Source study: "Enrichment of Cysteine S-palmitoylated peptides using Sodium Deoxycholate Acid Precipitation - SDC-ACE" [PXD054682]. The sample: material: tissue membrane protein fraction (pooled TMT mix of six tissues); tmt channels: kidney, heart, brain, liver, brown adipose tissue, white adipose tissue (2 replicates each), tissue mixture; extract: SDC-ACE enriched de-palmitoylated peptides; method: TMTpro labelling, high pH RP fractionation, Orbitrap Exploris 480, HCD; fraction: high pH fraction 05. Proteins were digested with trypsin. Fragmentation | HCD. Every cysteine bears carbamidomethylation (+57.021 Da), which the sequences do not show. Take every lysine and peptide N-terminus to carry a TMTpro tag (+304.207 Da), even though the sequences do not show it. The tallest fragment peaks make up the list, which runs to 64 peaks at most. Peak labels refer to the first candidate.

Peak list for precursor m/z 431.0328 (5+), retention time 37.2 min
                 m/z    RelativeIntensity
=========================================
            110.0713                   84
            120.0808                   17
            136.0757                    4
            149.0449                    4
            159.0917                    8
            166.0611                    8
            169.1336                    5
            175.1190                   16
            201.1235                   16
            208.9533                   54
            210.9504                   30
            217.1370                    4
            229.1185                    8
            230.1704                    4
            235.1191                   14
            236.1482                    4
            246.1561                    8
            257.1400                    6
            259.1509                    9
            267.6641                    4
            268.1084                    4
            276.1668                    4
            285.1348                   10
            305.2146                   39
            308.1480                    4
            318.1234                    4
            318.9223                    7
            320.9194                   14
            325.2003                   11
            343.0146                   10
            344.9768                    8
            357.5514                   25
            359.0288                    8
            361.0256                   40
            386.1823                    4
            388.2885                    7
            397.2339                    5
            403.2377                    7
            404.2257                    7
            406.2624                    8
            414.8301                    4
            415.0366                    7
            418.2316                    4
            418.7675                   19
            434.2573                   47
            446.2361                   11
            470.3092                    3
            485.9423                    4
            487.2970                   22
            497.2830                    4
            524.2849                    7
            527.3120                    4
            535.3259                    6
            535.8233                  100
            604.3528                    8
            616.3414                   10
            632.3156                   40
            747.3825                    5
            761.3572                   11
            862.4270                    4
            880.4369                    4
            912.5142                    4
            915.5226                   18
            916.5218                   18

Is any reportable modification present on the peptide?
Yes, list oxidation on M2.

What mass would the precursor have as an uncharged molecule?
The m/z less the proton mass (1.00728), all multiplied by 5, is 2150.128 Da.

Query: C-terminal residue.
Arginine, written R.

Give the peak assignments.
175.1190 [y1 +R], 276.1668 [y2 +T], 404.2257 [y3 +Q], 418.7675 [y4^2 +K], 487.2970 [y5^2 +H], 325.2003 [y5^3], 535.8233 [y6^2 +P], 357.5514 [y6^3], 604.3528 [y7^2 +H], 403.2377 [y7^3], 485.9423 [y9^3 +TF], 524.2849 [y10^3 +D], 434.2573 [b1 +E], 527.3120 [y6-NH3^2], 880.4369 [b5-CH4SO], 406.2624 [a1], 418.2316 [p-CH4SO^5], 235.1191 [internal HP], 257.1400 [internal FH-CO], 285.1348 [internal FH], 386.1823 [internal TFH], 110.0713 [Imm-H], 120.0808 [Imm-F], 305.2146 [tag ion]

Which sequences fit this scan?
  EM(ox)DTFHPHKQTR: 99%

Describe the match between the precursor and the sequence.
The calculated m/z comes out at 431.0310, for an error of +4.1 ppm.

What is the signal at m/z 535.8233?
At m/z 535.8233: y6^2, corresponding to the last 6 residues (PHKQTR), charge 2+.

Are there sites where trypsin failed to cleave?
Count: 1. Location: after K9.

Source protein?
Nidogen-1 (Nid1, P10493, Mus musculus), residues 1181 to 1192.